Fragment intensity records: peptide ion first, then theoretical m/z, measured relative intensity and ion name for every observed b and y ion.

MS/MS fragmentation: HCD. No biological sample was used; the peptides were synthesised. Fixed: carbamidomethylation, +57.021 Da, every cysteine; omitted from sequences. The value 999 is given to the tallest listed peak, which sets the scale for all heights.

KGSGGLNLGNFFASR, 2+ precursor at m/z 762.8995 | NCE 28
175.119 238 y1
186.124 147 b2
262.151 155 y2
273.156 105 b3
330.177 71 b4
333.188 201 y3
387.199 80 b5
480.257 167 y4
500.283 306 b6
523.275 34 b11++
598.315 15 y11++
614.326 168 b7
626.825 15 y12++
627.325 159 y5
670.341 30 y13++
698.852 197 y14++
727.410 254 b8
741.368 181 y6
784.431 52 b9
798.389 999 y7
898.474 72 b10
911.473 371 y8
1025.516 417 y9
1045.542 54 b11
1138.600 108 y10
1192.611 50 b12
1195.622 83 y11
1252.643 96 y12
1263.648 30 b13
1339.675 66 y13
1350.680 17 b14
1396.697 96 y14

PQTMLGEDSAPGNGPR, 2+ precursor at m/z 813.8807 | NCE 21
226.119 437 b2
272.172 52 y2
327.166 267 b3
458.207 269 b4
571.291 561 b5
597.310 999 y6
628.312 39 b6
668.347 197 y7
755.379 399 y8
757.355 168 b7
765.354 60 y15++
870.406 258 y9
872.382 352 b8
959.414 66 b9
999.449 167 y10
1030.451 483 b10
1056.470 925 y11
1169.555 366 y12
1300.595 178 y13
1401.643 340 y14

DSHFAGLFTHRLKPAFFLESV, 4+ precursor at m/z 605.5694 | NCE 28
118.086 516 y1
205.118 812 y2
340.125 143 b3
487.194 92 b4
557.259 31 b10++
558.231 43 b5
560.299 34 b15+++
609.321 33 b16+++
615.252 36 b6
635.310 67 b11++
658.344 482 b17+++
691.852 54 b12++
696.039 760 b18+++
728.336 65 b7
739.053 999 b19+++
755.899 89 b13++
768.064 639 b20+++
839.944 46 b15++
875.405 32 b8
913.478 72 b16++
987.013 67 b17++